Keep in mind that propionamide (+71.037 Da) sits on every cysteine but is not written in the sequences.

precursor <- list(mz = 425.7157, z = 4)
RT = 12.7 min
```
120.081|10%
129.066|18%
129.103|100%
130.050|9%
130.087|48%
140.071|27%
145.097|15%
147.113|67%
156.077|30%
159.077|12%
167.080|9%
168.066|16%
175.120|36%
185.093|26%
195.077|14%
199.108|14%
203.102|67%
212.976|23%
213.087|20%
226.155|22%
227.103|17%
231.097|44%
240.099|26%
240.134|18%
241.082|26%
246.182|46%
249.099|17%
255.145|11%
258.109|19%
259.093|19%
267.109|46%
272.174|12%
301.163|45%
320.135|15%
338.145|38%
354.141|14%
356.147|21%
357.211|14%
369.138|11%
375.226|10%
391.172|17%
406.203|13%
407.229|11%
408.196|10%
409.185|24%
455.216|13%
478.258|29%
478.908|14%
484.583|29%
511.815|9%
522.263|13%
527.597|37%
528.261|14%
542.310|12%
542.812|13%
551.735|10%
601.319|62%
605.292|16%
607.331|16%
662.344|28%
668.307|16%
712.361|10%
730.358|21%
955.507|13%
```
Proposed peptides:
- TEEQEKPKEPEEVK (secure, 99%)
Calculated monoisotopic mass: 1698.8312 Da
Share of listed intensity explained: 45%
Backbone bonds with an ion: 8 of 13
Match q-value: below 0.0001
Fragment annotation: 129.103 = y1-H2O, 130.087 = y1-NH3, 147.113 = y1, 203.102 = a2, 213.087 = b2-H2O, 231.097 = b2, 246.182 = y2, 301.163 = y5^2, 356.147 = internal EPE, 357.211 = y3-H2O, 375.226 = y3, 455.216 = internal PEEV, 478.258 = y8^2, 542.310 = y9^2, 542.812 = y9^2 13C, 601.319 = y5, 662.344 = y11-NH3^2, 730.358 = y6, 955.507 = y8

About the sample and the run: Sample from Bos taurus. Recorded for this sample: strain: German Holstein; material: kidney cortex and medulla; medium: total mixed ration, 15% crude protein. Digestion of the proteins employed trypsin. What were the spectra measured on? Q Exactive HF.